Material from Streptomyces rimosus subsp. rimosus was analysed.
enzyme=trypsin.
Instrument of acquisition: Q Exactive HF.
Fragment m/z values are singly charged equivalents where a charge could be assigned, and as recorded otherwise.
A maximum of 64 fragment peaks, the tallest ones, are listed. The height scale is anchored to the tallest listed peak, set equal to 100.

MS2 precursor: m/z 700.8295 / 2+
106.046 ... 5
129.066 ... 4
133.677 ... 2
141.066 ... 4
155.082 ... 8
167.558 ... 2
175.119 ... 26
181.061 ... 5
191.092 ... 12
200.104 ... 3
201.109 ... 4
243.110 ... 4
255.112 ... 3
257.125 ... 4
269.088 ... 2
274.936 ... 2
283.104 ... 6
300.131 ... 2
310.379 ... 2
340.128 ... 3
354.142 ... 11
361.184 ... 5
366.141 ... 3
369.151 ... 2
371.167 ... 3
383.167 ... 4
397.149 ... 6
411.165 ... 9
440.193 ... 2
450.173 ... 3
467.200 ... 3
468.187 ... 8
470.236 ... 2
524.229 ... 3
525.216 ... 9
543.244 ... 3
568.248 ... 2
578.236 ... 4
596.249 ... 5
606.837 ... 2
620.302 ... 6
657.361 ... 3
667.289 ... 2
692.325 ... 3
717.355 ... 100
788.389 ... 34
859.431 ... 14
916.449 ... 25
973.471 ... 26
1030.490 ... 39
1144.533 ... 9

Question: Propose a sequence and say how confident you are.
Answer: {"AGAGNGGGAAPGTTADR": "near certain"}

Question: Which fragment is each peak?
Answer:
y1: 175.119
y3: 361.184
y6: 620.302
y7: 717.355
y8: 788.389
y9: 859.431
y10: 916.449
y11: 973.471
y12: 1030.490
y13: 1144.533
b2: 129.066
b3: 200.104
b4: 257.125
b5: 371.167
b5-17: 354.142
b6-17: 411.165
b7-18: 467.200
b7-17: 468.187
b9-17: 596.249
prec-17^2: 692.325
int(PG): 155.082
int(AGN): 243.110
int(GAGN): 300.131
int(PGTTAD): 543.244

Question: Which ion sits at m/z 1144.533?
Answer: The signal at m/z 1144.533 corresponds to y13, namely the last 13 residues (NGGGAAPGTTADR), charge 1+.

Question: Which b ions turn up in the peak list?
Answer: b2, b3, b4 and b5.

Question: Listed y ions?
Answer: y1, y3, y6, y7, y8, y9, y10, y11, y12 and y13.

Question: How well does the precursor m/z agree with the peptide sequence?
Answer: From the calculated m/z, 700.8293, an error of +0.3 ppm follows.